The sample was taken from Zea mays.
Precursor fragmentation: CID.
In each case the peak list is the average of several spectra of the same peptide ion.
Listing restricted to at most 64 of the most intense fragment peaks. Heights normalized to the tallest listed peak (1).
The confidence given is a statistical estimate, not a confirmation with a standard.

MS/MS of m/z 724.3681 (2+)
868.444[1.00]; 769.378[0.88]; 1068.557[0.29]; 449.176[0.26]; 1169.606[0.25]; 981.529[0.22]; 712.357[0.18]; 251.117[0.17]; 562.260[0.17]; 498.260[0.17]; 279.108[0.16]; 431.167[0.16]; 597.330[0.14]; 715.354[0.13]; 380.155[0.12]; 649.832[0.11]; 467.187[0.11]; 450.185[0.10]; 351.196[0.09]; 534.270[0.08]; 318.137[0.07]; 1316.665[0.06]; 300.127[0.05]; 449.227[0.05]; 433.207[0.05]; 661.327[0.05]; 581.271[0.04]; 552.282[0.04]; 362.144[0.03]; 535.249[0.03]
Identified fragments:
y3 +GFK 351.196
y4 +F 498.260
y5 +V 597.330
y6 +N(+0.98) 712.357
y7 +G 769.378
y8 +V 868.444
y9 +I 981.529
y10 +S 1068.557
y11 +T 1169.606
y12 +F 1316.665
b2 +MF 279.108
b3 +T 380.155
b4 +S 467.187
y12-H2O²⁺ 649.832
b3-H2O 362.144
b4-H2O 449.176
b5-H2O 562.260
b6-H2O 661.327
a2 251.117
p-H2O²⁺ 715.354
int. FTSI 449.227
b4-H2O isotope 450.185
Proposed sequence: MFTSIVGN(+0.98)VFGFK 99%
PTMs: deamidation on N8 | Bonds covered: 10 of 12 | Source protein: Ribulose bisphosphate carboxylase large chain (rbcL, P00874) | Position in protein: 116-128 | Species: Zea mays | Residues the ladder does not order: G11-K13